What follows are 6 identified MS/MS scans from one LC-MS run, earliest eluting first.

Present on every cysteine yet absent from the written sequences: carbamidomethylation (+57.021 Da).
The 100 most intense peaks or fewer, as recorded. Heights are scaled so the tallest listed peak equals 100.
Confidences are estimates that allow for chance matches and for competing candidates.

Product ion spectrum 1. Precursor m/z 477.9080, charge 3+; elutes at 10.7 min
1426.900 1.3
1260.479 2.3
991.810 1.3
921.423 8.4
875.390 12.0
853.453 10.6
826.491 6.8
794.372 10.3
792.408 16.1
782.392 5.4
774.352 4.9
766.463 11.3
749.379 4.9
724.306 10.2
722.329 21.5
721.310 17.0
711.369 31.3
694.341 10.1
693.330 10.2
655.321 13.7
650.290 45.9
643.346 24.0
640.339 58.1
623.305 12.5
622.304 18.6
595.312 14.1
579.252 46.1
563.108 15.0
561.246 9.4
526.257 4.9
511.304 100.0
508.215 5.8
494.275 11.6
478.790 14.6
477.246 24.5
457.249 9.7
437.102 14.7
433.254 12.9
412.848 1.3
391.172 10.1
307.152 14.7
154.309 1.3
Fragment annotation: 511.304 -> y5, 640.339 -> y6, 711.369 -> y7, 853.453 -> y9, 508.215 -> b5, 579.252 -> b6, 650.290 -> b7, 494.275 -> y5-NH3, 561.246 -> b6-H2O, 774.352 -> b9-H2O
ID: HPSDAAAAAEPPAAR
Conf.: 0.90
Formula: C60H94N20O21; Precursor error: +8.3 ppm; Organism: Chlamydomonas reinhardtii; Stretches of unproven order: H1-A5, P11-R15

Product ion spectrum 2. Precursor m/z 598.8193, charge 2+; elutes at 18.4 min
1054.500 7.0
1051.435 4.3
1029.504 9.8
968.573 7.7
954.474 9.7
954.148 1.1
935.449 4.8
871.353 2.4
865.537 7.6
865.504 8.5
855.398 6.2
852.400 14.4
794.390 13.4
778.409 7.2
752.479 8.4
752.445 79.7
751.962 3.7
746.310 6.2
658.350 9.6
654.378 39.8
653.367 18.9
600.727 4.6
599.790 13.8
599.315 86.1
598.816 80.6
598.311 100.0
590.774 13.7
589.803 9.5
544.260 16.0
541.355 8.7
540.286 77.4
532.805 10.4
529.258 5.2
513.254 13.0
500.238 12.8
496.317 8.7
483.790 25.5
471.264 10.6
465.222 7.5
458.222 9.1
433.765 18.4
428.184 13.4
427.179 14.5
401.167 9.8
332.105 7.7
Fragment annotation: 540.286 -> y6, 653.367 -> y7, 752.445 -> y8, 865.537 -> y9, 483.790 -> y10++, 332.105 -> b3, 544.260 -> b5, 794.390 -> b7, 427.179 -> b4-H2O, 589.803 -> prec-H2O++, 598.816 -> prec++, 599.315 -> prec++ 13C
ID: DDTIVLHGAGAK
Conf.: 0.99
Formula: C51H85N15O18; Precursor error: +3.6 ppm; Organism: Chlamydomonas reinhardtii; Stretches of unproven order: G8-K12

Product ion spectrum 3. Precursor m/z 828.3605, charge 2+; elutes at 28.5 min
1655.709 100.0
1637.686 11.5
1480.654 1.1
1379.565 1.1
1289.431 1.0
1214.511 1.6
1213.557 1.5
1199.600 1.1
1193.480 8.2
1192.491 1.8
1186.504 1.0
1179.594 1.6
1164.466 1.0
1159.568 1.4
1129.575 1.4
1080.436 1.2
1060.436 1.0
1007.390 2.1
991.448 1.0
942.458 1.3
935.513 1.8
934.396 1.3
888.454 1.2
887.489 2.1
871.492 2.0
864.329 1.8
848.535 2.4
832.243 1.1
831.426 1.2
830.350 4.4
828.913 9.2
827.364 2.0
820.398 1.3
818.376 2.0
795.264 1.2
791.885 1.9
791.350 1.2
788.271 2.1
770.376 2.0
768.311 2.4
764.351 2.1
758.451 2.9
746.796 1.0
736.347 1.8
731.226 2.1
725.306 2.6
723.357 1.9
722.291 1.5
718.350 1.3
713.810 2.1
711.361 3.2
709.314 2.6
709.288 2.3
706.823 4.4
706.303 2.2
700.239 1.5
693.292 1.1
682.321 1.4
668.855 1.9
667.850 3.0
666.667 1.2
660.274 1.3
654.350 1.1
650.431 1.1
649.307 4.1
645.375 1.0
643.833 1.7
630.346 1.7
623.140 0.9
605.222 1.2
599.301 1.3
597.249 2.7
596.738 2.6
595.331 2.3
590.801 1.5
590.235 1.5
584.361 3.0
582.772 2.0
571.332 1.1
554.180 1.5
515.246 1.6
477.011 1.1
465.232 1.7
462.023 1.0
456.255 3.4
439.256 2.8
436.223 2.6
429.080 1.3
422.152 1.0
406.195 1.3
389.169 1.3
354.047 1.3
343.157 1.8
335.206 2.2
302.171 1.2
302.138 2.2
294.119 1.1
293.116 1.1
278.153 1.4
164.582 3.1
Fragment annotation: 278.153 -> y2, 649.307 -> y5, 764.351 -> y6, 1007.390 -> b8, 1192.491 -> b10, 596.738 -> b10++, 1060.436 -> b9-H2O, 746.796 -> b12-NH3++, 1655.709 -> prec
ID: EDFTQRDDANWMK
Conf.: 0.90
Formula: C70H102N20O25S; Precursor error: +1.1 ppm; Organism: Chlamydomonas reinhardtii; Stretches of unproven order: E1-D7, A9-N10, M12-K13

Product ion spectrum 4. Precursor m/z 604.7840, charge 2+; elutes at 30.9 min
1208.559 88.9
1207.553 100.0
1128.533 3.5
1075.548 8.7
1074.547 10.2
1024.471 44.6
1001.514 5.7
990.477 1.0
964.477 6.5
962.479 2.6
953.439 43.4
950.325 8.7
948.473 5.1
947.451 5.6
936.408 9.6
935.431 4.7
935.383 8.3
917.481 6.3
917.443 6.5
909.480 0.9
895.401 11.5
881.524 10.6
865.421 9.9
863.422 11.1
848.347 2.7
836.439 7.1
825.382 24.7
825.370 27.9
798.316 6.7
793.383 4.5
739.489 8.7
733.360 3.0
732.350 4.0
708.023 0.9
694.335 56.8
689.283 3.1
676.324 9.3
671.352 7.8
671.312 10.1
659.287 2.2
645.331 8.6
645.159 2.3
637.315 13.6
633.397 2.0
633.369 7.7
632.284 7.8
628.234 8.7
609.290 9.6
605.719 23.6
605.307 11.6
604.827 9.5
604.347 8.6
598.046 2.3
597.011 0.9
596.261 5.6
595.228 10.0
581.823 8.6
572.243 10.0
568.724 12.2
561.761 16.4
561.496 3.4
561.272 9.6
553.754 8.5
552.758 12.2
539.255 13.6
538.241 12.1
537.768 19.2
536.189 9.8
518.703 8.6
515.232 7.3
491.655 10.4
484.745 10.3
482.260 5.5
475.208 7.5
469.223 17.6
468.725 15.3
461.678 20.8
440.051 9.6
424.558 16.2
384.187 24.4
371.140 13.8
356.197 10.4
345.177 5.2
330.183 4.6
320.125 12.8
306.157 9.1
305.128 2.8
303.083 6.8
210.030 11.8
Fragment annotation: 306.157 -> y2, 538.241 -> y4, 637.315 -> y5, 694.335 -> y6, 825.382 -> y7, 953.439 -> y8, 1024.471 -> y9, 561.272 -> y10++, 384.187 -> b4, 515.232 -> b5, 572.243 -> b6, 671.312 -> b7, 676.324 -> y6-H2O, 935.431 -> y8-H2O, 936.408 -> y8-NH3, 552.758 -> y10-NH3++, 596.261 -> prec-NH3++, 1208.559 -> prec
ID: SPAQMGVTMMR
Conf.: 0.99
Formula: C48H85N15O15S3; Precursor error: +1.9 ppm; Organism: Chlamydomonas reinhardtii; Stretches of unproven order: T8-M9, M10-R11

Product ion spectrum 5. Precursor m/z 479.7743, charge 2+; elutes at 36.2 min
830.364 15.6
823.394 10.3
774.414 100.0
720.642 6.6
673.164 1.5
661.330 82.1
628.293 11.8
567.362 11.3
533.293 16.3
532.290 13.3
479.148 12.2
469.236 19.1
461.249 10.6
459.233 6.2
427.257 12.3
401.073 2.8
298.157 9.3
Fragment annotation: 461.249 -> y3, 532.290 -> y4, 661.330 -> y5, 774.414 -> y6, 427.257 -> b4
ID: ALIEAQWK
Conf.: 0.99
Formula: C45H71N11O12; Precursor error: +5.9 ppm; Organism: Chlamydomonas reinhardtii; Stretches of unproven order: A1-L2, Q6-K8

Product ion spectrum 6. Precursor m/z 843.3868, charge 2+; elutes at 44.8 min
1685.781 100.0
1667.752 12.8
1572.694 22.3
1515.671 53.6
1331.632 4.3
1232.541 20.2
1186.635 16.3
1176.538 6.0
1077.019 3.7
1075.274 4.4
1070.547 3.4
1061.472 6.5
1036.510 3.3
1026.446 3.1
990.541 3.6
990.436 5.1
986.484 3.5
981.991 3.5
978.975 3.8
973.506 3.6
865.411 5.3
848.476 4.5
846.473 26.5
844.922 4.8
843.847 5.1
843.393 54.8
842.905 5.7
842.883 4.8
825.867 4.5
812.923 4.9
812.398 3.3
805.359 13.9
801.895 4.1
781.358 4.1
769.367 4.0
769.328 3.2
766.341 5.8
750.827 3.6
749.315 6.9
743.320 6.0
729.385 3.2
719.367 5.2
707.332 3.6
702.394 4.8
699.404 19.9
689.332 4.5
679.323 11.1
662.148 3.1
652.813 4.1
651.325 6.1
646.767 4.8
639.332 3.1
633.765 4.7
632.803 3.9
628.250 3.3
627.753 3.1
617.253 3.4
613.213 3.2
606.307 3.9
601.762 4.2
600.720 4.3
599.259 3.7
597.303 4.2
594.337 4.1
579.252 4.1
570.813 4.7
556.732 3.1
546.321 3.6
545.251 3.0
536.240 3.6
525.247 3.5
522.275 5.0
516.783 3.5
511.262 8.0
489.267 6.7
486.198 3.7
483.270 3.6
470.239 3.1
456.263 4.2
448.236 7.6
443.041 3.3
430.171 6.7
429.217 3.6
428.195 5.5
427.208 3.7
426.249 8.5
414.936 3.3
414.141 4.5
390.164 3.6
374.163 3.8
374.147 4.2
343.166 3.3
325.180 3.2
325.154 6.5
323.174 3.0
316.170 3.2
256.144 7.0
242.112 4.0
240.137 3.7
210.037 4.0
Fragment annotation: 448.236 -> y3, 805.359 -> y8, 990.436 -> y11, 1061.472 -> y12, 1232.541 -> y14, 1515.671 -> y16, 1572.694 -> y17, 511.262 -> b5, 545.251 -> y4-H2O, 579.252 -> y13-H2O++, 679.323 -> b7-NH3, 483.270 -> a5, 843.393 -> prec++, 1685.781 -> prec
ID: LGPWGNAGGAGGAGDSWR
Conf.: 0.90
Formula: C73H104N24O23; Precursor error: -6.9 ppm; Organism: Chlamydomonas reinhardtii; Stretches of unproven order: P3-W4, G8-A10, G11-D15, S16-R18

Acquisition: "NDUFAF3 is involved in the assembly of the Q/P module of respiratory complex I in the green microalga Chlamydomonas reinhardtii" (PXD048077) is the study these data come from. Species: Chlamydomonas reinhardtii. The sample: material: purified mitochondria; extract: immunoprecipitation eluate. The sample was digested using trypsin. Mass spectrometer used: Q Exactive.